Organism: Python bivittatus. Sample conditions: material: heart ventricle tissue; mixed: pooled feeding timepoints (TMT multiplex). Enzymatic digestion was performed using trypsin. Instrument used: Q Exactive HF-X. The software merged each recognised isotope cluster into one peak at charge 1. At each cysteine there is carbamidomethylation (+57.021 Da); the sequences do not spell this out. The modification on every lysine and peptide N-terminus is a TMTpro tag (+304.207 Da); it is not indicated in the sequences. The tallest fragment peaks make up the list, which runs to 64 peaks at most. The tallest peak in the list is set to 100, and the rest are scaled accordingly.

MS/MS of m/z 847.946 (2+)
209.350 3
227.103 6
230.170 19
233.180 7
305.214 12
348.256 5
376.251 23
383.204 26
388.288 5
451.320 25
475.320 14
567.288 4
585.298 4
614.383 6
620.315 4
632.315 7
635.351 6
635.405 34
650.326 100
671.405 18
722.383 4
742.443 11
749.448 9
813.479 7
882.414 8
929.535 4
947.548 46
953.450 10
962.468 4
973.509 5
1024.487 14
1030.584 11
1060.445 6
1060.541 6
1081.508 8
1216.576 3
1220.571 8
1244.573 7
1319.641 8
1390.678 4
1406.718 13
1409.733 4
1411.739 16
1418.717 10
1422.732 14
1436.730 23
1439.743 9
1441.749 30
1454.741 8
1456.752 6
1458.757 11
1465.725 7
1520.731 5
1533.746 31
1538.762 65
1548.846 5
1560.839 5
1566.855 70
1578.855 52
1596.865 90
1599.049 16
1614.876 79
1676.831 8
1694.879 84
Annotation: [(305.21, "intact tag"), (348.26, "a1"), (376.25, "b1"), (451.32, "y1"), (475.32, "b2"), (614.38, "y2"), (635.35, "b3"), (671.41, "y3"), (722.38, "b4"), (742.44, "y4"), (813.48, "y5"), (882.41, "b5"), (953.45, "b6"), (973.51, "y6"), (1024.49, "b7"), (1060.54, "y7"), (1081.51, "b8"), (1216.58, "a9"), (1220.57, "y8"), (1244.57, "b9"), (1319.64, "y9"), (1694.88, "precursor")]
Peptide call: AVCSCAAGYK 99%
Chemical formula: C60[13C]14H121N15[15N]4O21S2 | Calculated mass: 1693.8777 Da | Explained intensity: 25% | Bond coverage: 9 of 9 | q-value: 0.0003 | From protein: Coagulation factor IX (LOC103058462, A0A9F2QY53) | Protein positions: 146-155 | Protein's organism: Python bivittatus | Measured neutral mass: 1693.877 Da | Stretches of unproven order: none